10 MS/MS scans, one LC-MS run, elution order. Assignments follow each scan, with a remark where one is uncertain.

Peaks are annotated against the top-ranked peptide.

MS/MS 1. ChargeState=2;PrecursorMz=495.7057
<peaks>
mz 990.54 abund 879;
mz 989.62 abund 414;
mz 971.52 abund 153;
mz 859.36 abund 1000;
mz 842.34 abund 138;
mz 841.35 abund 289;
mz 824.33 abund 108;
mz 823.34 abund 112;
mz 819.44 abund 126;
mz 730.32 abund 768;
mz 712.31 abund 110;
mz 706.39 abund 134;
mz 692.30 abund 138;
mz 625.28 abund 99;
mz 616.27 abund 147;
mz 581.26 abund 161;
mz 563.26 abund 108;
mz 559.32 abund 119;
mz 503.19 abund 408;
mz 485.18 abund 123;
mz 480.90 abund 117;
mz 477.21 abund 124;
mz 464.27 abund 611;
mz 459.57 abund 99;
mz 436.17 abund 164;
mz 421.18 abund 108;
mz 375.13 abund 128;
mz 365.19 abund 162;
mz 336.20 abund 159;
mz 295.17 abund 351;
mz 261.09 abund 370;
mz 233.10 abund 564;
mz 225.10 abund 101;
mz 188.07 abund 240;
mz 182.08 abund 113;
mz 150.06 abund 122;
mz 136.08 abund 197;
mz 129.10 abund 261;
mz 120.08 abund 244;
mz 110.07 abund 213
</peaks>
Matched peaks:
ion	m/z
y1	150.06
y4	503.19
y5	616.27
y6	730.32
y7	859.36
b2	261.09
b3	375.13
b5	625.28
b6	712.31
b7	841.35
b7²⁺	421.18
y4-H2O	485.18
y7-NH3	842.34
b7-H2O	823.34
b7-NH3	824.33
a2	233.10
HS internal	225.10
NIH internal	365.19
immonium H	110.07
Leading candidate: MENIHSEM [firm, 98%]

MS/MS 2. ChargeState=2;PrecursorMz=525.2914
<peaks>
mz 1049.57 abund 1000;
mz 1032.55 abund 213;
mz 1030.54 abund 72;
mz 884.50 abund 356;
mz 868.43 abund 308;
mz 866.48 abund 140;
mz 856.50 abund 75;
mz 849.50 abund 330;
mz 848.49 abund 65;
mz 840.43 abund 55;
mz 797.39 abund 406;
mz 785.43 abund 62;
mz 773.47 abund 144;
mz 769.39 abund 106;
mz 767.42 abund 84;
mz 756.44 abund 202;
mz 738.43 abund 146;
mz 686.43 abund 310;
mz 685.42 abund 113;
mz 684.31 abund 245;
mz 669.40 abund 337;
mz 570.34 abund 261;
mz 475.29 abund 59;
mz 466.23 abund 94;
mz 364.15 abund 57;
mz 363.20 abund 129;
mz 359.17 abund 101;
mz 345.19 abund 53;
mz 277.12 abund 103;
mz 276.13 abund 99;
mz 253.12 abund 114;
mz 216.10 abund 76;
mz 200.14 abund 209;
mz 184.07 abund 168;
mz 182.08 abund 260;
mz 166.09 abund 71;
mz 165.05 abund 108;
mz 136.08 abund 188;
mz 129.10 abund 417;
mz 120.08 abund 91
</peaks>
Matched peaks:
ion	m/z
y1	166.09
b5	570.34
b6	669.40
b7	756.44
b8	884.50
y2-H2O	276.13
y2-NH3	277.12
y3-NH3	364.15
b7-H2O	738.43
b8-H2O	866.48
a8	856.50
prec	1049.57
immonium F	120.08
Leading candidate: RKVADVSQF [good, 90%]
Looks chimeric with: AKYPIKQSL [z=2] - b2 200.14, b3 363.20, y4 475.29, y6 685.42, y7 848.49

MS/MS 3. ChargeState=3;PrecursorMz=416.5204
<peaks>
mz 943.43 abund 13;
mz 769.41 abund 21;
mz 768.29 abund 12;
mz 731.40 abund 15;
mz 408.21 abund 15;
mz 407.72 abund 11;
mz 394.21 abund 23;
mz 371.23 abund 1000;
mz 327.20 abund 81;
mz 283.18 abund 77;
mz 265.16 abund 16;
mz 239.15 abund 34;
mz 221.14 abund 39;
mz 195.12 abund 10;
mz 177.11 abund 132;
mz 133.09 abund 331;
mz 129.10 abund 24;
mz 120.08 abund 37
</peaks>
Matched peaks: nothing assigned
Leading candidate: unassigned

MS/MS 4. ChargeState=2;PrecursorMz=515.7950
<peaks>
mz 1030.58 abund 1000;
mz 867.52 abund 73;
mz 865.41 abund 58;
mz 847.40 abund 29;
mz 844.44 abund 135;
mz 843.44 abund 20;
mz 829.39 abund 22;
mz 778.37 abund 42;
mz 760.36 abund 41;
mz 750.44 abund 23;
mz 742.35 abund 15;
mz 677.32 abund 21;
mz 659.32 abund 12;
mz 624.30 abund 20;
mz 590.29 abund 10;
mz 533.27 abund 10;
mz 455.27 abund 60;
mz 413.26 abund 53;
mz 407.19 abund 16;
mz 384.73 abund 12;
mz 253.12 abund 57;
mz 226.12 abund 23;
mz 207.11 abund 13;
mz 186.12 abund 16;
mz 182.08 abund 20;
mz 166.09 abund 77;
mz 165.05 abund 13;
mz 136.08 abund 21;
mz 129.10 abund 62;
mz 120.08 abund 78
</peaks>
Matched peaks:
ion	m/z
y1	182.08
b6	750.44
prec	1030.58
immonium Y	136.08
Leading candidate: (-17.03)-QQRVVRVY [tentative, 60%]
Looks chimeric with: KQFEGSTSF [z=2] - y1 166.09, y2 253.12, b4 533.27, b5 590.29, b6 677.32, b7 778.37, b8 865.41

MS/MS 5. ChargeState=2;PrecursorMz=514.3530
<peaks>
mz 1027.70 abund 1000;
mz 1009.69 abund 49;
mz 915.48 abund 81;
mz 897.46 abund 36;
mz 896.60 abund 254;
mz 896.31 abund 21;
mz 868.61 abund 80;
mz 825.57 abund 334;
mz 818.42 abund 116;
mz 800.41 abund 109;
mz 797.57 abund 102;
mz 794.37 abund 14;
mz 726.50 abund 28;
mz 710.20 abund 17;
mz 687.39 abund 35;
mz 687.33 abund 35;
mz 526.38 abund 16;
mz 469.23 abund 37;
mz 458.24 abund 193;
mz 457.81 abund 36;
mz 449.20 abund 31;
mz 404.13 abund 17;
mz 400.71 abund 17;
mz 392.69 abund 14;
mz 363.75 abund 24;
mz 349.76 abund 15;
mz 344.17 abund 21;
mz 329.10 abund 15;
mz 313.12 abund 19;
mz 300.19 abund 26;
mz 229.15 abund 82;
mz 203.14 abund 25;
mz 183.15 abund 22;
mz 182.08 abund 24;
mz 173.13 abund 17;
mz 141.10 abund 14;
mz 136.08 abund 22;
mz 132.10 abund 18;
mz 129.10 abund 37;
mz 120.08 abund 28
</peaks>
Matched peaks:
ion	m/z
y1	132.10
y2	203.14
b4	526.38
b6	726.50
b6²⁺	363.75
b7	825.57
b8	896.60
a7	797.57
a8	868.61
prec	1027.70
SLV internal	300.19
Leading candidate: RKIKSLVAL [fair, 75%]

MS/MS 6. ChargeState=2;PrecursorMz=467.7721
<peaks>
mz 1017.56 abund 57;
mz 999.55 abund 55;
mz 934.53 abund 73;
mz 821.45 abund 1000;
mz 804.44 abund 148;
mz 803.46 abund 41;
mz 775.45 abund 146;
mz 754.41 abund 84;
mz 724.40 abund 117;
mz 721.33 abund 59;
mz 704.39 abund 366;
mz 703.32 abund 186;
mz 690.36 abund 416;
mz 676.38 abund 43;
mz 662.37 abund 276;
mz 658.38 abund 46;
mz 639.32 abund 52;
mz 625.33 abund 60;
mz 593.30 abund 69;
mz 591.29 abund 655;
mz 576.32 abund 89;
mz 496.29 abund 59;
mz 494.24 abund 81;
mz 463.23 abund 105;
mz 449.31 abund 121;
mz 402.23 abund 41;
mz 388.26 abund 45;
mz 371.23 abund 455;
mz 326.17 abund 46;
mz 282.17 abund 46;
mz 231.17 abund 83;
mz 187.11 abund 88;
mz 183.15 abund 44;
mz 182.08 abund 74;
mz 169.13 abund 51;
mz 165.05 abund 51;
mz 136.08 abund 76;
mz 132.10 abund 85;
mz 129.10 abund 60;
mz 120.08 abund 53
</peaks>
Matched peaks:
ion	m/z
y1	132.10
y2	231.17
y4	496.29
y5	625.33
y6	724.40
y7	821.45
b5	576.32
b7²⁺	402.23
a2	183.15
prec	934.53
PVE internal	326.17
PVEH internal	463.23
VEHQ internal	494.24
PVEHQ internal	591.29
PVEHQV internal	690.36
Leading candidate: IPVEHQVL [firm, 98%]

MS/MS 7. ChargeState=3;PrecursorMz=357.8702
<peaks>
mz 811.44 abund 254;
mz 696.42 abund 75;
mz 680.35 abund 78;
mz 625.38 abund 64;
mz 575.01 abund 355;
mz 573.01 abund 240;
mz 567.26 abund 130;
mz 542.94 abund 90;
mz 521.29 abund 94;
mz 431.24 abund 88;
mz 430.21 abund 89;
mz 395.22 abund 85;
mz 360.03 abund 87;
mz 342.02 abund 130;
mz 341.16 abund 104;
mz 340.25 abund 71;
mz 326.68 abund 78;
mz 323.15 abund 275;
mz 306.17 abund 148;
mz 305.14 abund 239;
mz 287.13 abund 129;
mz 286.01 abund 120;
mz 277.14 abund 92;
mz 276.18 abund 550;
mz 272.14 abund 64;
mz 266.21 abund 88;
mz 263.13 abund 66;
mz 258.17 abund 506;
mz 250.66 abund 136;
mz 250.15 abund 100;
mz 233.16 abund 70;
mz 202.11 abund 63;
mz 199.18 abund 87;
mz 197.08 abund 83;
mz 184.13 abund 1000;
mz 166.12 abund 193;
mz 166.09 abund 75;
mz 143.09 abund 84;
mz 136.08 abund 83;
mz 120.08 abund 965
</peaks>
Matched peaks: nothing assigned
Leading candidate: not identified

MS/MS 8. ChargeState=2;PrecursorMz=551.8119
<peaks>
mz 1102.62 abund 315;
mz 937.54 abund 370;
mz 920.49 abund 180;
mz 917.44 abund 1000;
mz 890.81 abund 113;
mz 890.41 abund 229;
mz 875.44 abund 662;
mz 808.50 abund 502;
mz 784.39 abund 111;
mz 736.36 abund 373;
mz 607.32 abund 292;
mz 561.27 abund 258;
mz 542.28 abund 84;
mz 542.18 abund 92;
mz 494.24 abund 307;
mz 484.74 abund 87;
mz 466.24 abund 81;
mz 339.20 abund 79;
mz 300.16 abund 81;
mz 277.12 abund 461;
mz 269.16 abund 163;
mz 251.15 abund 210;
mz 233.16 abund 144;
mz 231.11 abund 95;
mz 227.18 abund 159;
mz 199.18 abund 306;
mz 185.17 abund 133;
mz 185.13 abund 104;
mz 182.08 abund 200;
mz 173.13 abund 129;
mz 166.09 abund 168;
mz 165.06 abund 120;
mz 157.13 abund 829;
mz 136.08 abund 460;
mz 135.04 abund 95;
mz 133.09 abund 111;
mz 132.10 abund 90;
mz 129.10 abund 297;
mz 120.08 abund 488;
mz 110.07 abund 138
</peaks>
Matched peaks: nothing assigned
Leading candidate: unknown

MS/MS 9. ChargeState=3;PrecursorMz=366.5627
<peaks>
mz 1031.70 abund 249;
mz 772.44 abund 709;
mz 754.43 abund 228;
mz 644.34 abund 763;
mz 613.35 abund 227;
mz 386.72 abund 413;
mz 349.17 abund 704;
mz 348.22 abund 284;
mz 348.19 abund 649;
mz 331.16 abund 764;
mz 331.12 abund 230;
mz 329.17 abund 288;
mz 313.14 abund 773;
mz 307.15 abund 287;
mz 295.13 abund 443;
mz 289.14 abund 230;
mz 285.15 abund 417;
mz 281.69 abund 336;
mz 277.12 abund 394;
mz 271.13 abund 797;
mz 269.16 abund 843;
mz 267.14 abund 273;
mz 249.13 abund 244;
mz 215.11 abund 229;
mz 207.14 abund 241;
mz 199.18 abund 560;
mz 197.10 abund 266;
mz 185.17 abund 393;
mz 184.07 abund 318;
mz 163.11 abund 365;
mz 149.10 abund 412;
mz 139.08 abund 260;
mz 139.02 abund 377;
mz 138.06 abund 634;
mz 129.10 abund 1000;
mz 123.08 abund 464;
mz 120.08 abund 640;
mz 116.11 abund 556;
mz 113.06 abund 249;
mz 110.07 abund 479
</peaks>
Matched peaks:
ion	m/z
y2	269.16
y5	644.34
y6	772.44
y6²⁺	386.72
y6-H2O	754.43
a2	185.17
immonium H	110.07
immonium F	120.08
Leading candidate: VLIKDLFHI [fair, 80%]

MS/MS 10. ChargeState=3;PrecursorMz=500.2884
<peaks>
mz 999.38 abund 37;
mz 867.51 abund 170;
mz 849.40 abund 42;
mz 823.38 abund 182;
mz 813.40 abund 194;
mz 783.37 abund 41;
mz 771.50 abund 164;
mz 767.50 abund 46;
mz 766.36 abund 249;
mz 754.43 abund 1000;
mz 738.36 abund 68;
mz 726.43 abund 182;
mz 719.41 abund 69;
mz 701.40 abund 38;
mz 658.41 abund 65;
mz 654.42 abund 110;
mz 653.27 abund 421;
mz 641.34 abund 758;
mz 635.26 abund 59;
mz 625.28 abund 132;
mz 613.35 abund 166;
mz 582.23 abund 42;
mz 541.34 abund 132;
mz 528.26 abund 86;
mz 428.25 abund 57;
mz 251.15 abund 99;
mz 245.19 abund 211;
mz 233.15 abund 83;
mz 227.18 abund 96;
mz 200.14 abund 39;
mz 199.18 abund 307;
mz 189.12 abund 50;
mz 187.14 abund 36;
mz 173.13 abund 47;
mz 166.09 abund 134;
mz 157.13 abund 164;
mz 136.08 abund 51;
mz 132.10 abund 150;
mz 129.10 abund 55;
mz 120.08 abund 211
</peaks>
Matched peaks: nothing assigned
Leading candidate: unidentified

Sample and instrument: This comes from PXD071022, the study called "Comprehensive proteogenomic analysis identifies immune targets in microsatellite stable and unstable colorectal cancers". Source species: Homo sapiens. Keep in mind that nobody digested this sample with a protease before measuring it. What were the spectra measured on? Orbitrap Ascend.